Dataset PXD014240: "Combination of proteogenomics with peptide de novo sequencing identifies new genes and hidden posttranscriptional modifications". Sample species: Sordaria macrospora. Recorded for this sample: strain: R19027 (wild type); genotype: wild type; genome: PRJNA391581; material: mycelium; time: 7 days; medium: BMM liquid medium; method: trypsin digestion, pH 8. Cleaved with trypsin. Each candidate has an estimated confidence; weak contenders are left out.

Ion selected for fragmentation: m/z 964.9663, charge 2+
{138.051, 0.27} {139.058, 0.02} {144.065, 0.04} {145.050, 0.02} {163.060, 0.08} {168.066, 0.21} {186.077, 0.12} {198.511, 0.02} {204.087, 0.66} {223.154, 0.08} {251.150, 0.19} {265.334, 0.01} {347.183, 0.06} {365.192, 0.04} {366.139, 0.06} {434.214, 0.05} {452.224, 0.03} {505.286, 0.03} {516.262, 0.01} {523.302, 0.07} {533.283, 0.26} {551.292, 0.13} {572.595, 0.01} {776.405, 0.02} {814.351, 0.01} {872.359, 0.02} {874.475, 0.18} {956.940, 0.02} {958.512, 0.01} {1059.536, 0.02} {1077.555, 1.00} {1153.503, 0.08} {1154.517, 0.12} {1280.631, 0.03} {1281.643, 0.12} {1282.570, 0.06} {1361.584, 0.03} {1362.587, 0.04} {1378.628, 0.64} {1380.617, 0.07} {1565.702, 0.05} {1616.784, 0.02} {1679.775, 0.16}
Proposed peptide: HLNSVPGAPANGPGPGNC[+57.0215]GR
ID confidence: high
Also possible: none found
PTMs: carbamidomethylation on C18
Monoisotopic mass: 1927.9071 Da
Error: +5.7 ppm
Backbone bonds with an ion: 6 of 19
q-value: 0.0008
From protein: Uncharacterized protein (SMACR_04238, A0A8S8ZR18)
Measured neutral mass: 1927.918 Da
Stretches of unproven order: H1-L2, P6-A8, P9-G12, P13-R20
Annotated peaks:
y15: 1378.628
b5-H2O: 533.283
b2: 251.150
b18-H2O: 1679.775
b5: 551.292
y12: 1153.503
a2: 223.154
a5: 523.302
b3-H2O: 347.183
b4-H2O: 434.214
y15-NH3 M+1: 1362.587
b3: 365.192
b4: 452.224
y15-NH3: 1361.584
b8: 776.405
y8: 814.351